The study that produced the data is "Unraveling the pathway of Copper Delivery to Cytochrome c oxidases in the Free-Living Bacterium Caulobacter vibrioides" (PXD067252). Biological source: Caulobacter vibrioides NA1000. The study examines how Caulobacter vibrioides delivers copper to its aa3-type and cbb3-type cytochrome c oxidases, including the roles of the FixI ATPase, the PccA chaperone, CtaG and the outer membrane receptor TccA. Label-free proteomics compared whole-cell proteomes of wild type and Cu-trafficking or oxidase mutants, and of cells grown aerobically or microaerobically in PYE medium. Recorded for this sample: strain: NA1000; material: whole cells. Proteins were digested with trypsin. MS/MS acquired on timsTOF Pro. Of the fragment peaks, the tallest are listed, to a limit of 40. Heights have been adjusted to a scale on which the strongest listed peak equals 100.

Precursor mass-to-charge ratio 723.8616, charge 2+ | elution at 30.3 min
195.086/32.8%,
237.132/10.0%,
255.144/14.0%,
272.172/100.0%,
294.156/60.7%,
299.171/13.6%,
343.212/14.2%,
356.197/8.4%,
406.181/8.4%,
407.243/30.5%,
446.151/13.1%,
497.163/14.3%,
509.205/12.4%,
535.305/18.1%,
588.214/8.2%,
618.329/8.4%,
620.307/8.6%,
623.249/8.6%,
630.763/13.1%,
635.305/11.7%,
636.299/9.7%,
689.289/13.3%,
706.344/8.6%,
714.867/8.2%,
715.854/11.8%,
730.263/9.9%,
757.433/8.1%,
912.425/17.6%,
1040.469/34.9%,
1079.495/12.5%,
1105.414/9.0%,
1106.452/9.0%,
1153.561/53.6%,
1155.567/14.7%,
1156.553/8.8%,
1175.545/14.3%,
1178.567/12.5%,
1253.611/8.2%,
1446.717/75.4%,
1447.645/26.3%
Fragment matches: y2 +PR 272.172, y5 +FTD 635.305, y7 +NY 912.425, y8 +Q 1040.469, y9 +L 1153.561, b2 +GH 195.086, b3 +V 294.156, b4 +L 407.243, b5 +Q 535.305, b10 1175.545, y2-17 255.144, prec-18^2 714.867, prec 1446.717, HV internal 237.132
Assignment: GHVLQNYFTDPR
P(correct): 99%
Modified residues: none
Calculated mass: 1445.7052 Da
Error: +2.4 ppm
Matched intensity: 62%
Bond coverage: 6 of 11
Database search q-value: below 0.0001
Order not shown by the fragments: G1-H2, N6-Y7, F8-D10, P11-R12